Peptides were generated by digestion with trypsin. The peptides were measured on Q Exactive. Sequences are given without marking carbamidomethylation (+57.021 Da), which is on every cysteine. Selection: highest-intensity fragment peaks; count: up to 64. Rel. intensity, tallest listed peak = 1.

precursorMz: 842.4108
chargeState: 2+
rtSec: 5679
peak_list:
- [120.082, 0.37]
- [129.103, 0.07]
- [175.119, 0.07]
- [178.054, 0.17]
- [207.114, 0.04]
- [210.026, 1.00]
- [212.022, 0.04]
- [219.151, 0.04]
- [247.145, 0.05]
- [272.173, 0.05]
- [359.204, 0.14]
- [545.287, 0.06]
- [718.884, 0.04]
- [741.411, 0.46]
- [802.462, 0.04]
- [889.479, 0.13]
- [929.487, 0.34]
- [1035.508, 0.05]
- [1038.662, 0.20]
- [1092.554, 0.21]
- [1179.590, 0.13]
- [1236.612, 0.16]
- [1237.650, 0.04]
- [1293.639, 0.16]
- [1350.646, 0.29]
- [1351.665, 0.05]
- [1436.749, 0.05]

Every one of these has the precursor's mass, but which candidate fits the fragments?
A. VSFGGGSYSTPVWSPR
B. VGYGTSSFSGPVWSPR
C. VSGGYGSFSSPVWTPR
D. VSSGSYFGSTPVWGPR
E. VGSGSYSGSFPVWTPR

A, sequence VSFGGGSYSTPVWSPR.

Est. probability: 99%
What each peak is: 175.119 = y1 +R, 272.173 = y2 +P, 359.204 = y3 +S, 545.287 = y4 +W, 741.411 = y6 +PV, 929.487 = y8 +ST, 1092.554 = y9 +Y, 1179.590 = y10 +S, 1236.612 = y11 +G, 1293.639 = y12 +G, 1350.646 = y13 +G, 120.082 = imm(F)